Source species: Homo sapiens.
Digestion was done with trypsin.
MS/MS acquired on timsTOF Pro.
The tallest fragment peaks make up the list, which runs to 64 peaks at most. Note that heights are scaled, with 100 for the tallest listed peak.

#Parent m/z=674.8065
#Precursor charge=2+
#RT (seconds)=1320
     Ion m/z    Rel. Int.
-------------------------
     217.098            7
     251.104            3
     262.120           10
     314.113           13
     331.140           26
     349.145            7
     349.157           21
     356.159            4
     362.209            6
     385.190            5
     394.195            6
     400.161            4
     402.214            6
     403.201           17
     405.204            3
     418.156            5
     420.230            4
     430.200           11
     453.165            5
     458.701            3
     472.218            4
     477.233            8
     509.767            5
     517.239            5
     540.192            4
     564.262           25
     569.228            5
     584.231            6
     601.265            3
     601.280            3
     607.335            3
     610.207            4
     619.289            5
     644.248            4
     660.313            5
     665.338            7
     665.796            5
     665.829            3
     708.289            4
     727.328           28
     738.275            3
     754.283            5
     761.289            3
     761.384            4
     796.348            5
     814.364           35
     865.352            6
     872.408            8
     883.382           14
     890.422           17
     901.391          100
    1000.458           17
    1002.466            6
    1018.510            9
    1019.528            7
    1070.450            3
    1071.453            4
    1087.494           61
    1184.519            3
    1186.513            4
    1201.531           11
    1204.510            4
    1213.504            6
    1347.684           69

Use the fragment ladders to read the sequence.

For the precursor at m/z 674.8065 in charge state 2+, the neutral mass is 1347.598 Da.

y series read C-terminus first; origin at water plus a proton (19.018):
y(n) 362.209: +343.191 = a gap, not read here
y(n) 477.233: +115.024 = D
y(n) 564.262: +87.029 = S
y(n) 727.328: +163.066 = Y
y(n) 814.364: +87.036 = S
y(n) 901.391: +87.027 = S
y(n) 1000.458: +99.067 = V
y(n) 1087.494: +87.036 = S
y(n) 1201.531: +114.037 = N
Last y ion to MH+: 147.07 = F

The b ions, taken from the N-terminus, build up from a proton (1.007):
b2 262.120: +261.113 = maybe F + N; order not shown
b3 349.145: +87.025 = S

Sequence with mass gaps: FNSVSSYSD[343.191].

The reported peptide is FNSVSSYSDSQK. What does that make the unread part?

Gap 343.191 -> SQK (343.186)
Peptide mass: 1347.594 Da (calculated).

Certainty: 99%
Peak labels:
251.10	internal SY
262.12	b2
331.14	b3-H2O
349.15	b3
362.21	y3
418.16	internal SDSQ
430.20	b4-H2O
453.17	internal SYSD
477.23	y4
517.24	b5-H2O
564.26	y5
601.27	y11++
665.80	p-H2O++
727.33	y6
796.35	y7-H2O
814.36	y7
883.38	y8-H2O
901.39	y8
1000.46	y9
1070.45	y10-NH3
1071.45	y10-NH3 13C
1087.49	y10
1184.52	y11-NH3
1201.53	y11